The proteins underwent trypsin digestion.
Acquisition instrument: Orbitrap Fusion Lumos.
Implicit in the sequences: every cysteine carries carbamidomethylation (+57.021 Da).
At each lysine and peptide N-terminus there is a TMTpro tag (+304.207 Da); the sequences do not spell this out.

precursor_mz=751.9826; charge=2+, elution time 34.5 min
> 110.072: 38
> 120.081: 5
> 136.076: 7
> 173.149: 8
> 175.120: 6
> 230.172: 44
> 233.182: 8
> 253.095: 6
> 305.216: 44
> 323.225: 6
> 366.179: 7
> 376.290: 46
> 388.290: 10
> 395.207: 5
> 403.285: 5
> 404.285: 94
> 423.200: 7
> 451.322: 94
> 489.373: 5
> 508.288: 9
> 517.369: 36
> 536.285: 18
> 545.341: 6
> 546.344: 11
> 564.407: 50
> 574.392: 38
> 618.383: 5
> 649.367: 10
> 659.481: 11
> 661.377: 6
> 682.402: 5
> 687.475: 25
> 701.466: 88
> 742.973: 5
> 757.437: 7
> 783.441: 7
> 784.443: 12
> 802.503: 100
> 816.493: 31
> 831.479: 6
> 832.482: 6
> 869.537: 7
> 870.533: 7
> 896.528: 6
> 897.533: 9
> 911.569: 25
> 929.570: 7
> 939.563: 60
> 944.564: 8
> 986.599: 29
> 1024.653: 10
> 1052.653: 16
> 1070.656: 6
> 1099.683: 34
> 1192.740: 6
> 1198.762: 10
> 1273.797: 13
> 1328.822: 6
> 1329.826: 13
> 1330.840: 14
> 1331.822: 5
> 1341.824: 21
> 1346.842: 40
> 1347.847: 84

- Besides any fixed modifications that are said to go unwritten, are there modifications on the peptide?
  No modification to report.

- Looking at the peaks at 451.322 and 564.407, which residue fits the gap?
  The separation is 113.085, consistent with leucine or isoleucine (L/I) at residue mass 113.084.

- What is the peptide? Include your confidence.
  VIGIDHIK - 99%

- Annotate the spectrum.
  m/z 802.50: b5
m/z 451.32: y1
m/z 404.29: b1
m/z 701.47: y3
m/z 939.56: b6
m/z 564.41: y2
m/z 376.29: a1
m/z 305.22: tag ion
m/z 110.07: immonium H
m/z 574.39: b3
m/z 517.37: b2
m/z 1099.68: y7
m/z 816.49: y4
m/z 986.60: y6
m/z 687.48: b4
m/z 911.57: y5-H2O
m/z 1052.65: b7
m/z 659.48: a4
m/z 1024.65: a7
m/z 423.20: internal GIDH
m/z 366.18: internal IDH
m/z 929.57: y5
m/z 253.10: internal DH
m/z 742.97: precursor-H2O++
m/z 489.37: a2